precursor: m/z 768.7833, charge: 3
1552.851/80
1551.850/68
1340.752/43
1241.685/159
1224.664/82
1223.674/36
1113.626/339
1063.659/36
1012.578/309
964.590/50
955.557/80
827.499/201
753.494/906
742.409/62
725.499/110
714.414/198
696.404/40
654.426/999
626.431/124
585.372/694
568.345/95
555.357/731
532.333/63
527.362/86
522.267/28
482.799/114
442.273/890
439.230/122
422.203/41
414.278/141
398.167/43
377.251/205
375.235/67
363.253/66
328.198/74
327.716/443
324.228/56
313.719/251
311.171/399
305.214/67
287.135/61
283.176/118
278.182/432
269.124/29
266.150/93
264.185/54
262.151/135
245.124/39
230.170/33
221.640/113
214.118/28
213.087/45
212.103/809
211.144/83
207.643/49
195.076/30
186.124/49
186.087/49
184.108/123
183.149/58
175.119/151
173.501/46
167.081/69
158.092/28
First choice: (tmtpro)-HLVVPNVQTGQLEPLLSR, confident
Modifications: a TMTpro tag on the N-terminus; Elemental formula: C97[13C]7H175N27[15N]2O29; Intensity explained: 90%; From protein: Proline dehydrogenase (Prodh, F1MAR6); Residues: 356-373; Organism: Rattus norvegicus; Neutral mass: 2303.328 Da
Annotated peaks: y1-NH3+ at 158.09 | y1+ at 175.12 | internal PL-CO at 183.15 | internal PN-CO at 184.11 | internal GQ at 186.09 | internal NV-CO at 186.12 | internal PL at 211.14 | internal PN at 212.10 | internal NV at 214.12 | b1++ at 221.64 | y2-NH3+ at 245.12 | y2+ at 262.15 | internal QTG-H2O at 269.12 | b2++ at 278.18 | internal QTG at 287.14 | cleaved tag at 305.21 | internal VPN at 311.17 | internal PLL at 324.23 | b3++ at 327.72 | y3+ at 375.24 | b4++ at 377.25 | a1+ at 414.28 | internal PNVQ at 439.23 | b1+ at 442.27 | b6++ at 482.80 | a2+ at 527.36 | b7++ at 532.33 | b2+ at 555.36 | y5-NH3+ at 568.35 | y5+ at 585.37 | a3+ at 626.43 | b3+ at 654.43 | y6-H2O+ at 696.40 | y6+ at 714.41 | a4+ at 725.50 | b4+ at 753.49 | y7+ at 827.50 | y8+ at 955.56 | b6+ at 964.59 | y9+ at 1012.58 | b7+ at 1063.66 | y10+ at 1113.63 | y11-H2O+ at 1223.67 | y11-NH3+ at 1224.66 | y11+ at 1241.69 | y12+ at 1340.75 | y14+ at 1551.85 | y14+ isotope at 1552.85

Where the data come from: The sample comes from Rattus norvegicus. Recorded for this sample: material: whole brain. Digest: trypsin. Fragment spectra were generated by HCD and measured on Orbitrap Fusion.